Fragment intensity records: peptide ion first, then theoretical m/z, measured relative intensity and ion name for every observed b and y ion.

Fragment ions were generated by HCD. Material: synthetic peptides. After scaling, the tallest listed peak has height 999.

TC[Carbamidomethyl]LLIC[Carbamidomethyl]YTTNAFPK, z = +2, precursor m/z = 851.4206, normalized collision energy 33
[147.113, 58] y1+
[244.166, 371] y2+
[262.086, 861] b2+
[375.170, 999] b3+
[391.234, 145] y3+
[462.271, 71] y4+
[471.240, 13] y8++
[488.254, 265] b4+
[551.255, 55] y9++
[576.314, 73] y5+
[601.338, 34] b5+
[677.362, 86] y6+
[761.368, 13] b6+
[778.409, 134] y7+
[924.432, 20] b7+
[941.473, 194] y8+
[1101.503, 596] y9+
[1214.587, 413] y10+
[1311.607, 14] b11+
[1327.672, 190] y11+
[1440.755, 96] y12+

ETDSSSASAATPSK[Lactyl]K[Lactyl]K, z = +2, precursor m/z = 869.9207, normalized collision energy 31
[147.113, 107] y1+
[231.098, 65] b2+
[346.124, 85] b3+
[347.229, 235] y2+
[433.157, 68] b4+
[520.189, 32] b5+
[547.345, 115] y3+
[566.814, 2] y10++
[607.221, 26] b6+
[634.377, 98] y4+
[653.846, 2] y12++
[678.258, 31] b7+
[697.362, 21] y13++
[731.430, 999] y5+
[765.290, 26] b8+
[832.477, 479] y6+
[836.327, 33] b9+
[903.515, 390] y7+
[907.364, 29] b10+
[974.552, 340] y8+
[1008.412, 15] b11+
[1061.584, 534] y9+
[1132.621, 236] y10+
[1219.653, 206] y11+
[1306.685, 123] y12+
[1392.613, 2] b14+
[1393.717, 42] y13+
[1508.744, 27] y14+

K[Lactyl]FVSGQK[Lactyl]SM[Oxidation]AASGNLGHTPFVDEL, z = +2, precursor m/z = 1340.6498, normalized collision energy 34
[348.192, 999] b2+
[447.260, 775] b3+
[534.292, 187] b4+
[719.361, 537] y6+
[719.372, 537] b6+
[820.409, 209] y7+

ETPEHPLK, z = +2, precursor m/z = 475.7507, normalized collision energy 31
[147.113, 384] y1+
[231.098, 198] b2+
[260.197, 66] y2+
[346.156, 19] b6++
[357.250, 500] y3+
[360.706, 999] y6++
[402.698, 9] b7++
[411.229, 81] y7++
[494.309, 226] y4+
[594.252, 11] b5+
[623.351, 152] y5+
[691.305, 5] b6+
[720.404, 867] y6+
[804.389, 17] b7+
[821.452, 13] y7+

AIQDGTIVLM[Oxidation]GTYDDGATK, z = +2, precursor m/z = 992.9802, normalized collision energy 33
[147.113, 179] y1+
[185.128, 358] b2+
[248.160, 308] y2+
[313.187, 247] b3+
[319.198, 87] y3+
[376.219, 859] y4+
[428.214, 147] b4+
[485.235, 85] b5+
[491.246, 644] y5+
[586.283, 209] b6+
[606.273, 389] y6+
[699.367, 51] b7+
[769.336, 420] y7+
[798.436, 43] b8+
[870.384, 191] y8+
[927.405, 999] y9+
[1074.441, 489] y10+
[1187.525, 667] y11+
[1286.593, 568] y12+
[1399.677, 159] y13+
[1494.714, 99] b14+
[1500.725, 79] y14+
[1557.746, 95] y15+
[1672.773, 108] y16+

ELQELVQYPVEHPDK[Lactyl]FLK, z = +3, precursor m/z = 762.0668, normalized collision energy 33
[147.113, 144] y1+
[243.134, 254] b2+
[260.197, 88] y2+
[371.193, 284] b3+
[407.265, 47] y3+
[478.764, 69] y7++
[500.235, 120] b4+
[543.285, 51] y8++
[592.819, 47] y9++
[607.381, 149] y4+
[613.319, 43] b5+
[641.346, 768] y10++
[722.408, 33] y5+
[722.877, 368] y11++
[786.906, 57] y12++
[819.461, 694] y6+
[836.441, 113] y13++
[892.983, 90] y14++
[956.520, 278] y7+
[957.504, 184] y15++
[1085.563, 187] y8+
[1184.631, 121] y9+
[1281.684, 999] y10+
[1444.747, 223] y11+
[1572.806, 38] y12+
[1671.874, 23] y13+

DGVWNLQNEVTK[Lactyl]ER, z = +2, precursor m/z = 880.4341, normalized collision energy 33
[173.056, 36] b2+
[175.119, 188] y1+
[272.124, 231] b3+
[304.162, 126] y2+
[458.203, 148] b4+
[504.278, 186] y3+
[572.246, 82] b5+
[605.325, 414] y4+
[685.330, 148] b6+
[704.394, 357] y5+
[744.876, 20] y11++
[813.389, 19] b7+
[833.436, 273] y6+
[947.479, 835] y7+
[1075.538, 999] y8+
[1188.622, 764] y9+
[1302.665, 757] y10+
[1488.744, 201] y11+

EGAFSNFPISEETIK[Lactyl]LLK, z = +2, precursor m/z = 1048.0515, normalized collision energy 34
[147.113, 184] y1+
[187.071, 323] b2+
[258.108, 476] b3+
[260.197, 226] y2+
[373.281, 161] y3+
[405.177, 95] b4+
[492.209, 66] b5+
[573.397, 702] y4+
[606.252, 70] b6+
[671.895, 36] y11++
[686.481, 184] y5+
[753.320, 45] b7+
[787.529, 213] y6+
[916.571, 175] y7+
[1045.614, 98] y8+
[1132.646, 458] y9+
[1245.730, 156] y10+
[1342.783, 999] y11+
[1489.851, 97] y12+
[1603.894, 69] y13+
[1690.926, 47] y14+

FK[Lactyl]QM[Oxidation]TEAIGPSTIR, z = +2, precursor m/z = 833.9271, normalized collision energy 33
[175.119, 92] y1+
[288.203, 33] y2+
[348.192, 429] b2+
[389.251, 51] y3+
[476.250, 171] b3+
[573.336, 179] y5+
[623.286, 40] b4+
[630.357, 999] y6+
[724.333, 44] b5+
[743.441, 296] y7+
[814.478, 395] y8+
[853.376, 23] b6+
[924.413, 29] b7+
[943.521, 309] y9+
[1044.568, 476] y10+
[1191.604, 192] y11+
[1319.662, 240] y12+

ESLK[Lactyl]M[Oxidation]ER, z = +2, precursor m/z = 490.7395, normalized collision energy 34
[175.119, 519] y1+
[217.082, 61] b2+
[304.162, 16] y2+
[330.166, 86] b3+
[426.218, 81] y6++
[451.197, 20] y3+
[651.313, 999] y4+
[851.429, 95] y6+

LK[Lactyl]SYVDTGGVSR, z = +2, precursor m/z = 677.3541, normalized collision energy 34
[175.119, 191] y1+
[262.151, 38] y2+
[314.207, 220] b2+
[401.239, 107] b3+
[418.241, 75] y4+
[475.262, 43] y5+
[576.310, 290] y6+
[620.812, 10] y11++
[691.337, 213] y7+
[790.405, 184] y8+
[879.446, 8] b7+
[953.469, 227] y9+
[1040.501, 999] y10+
[1240.617, 43] y11+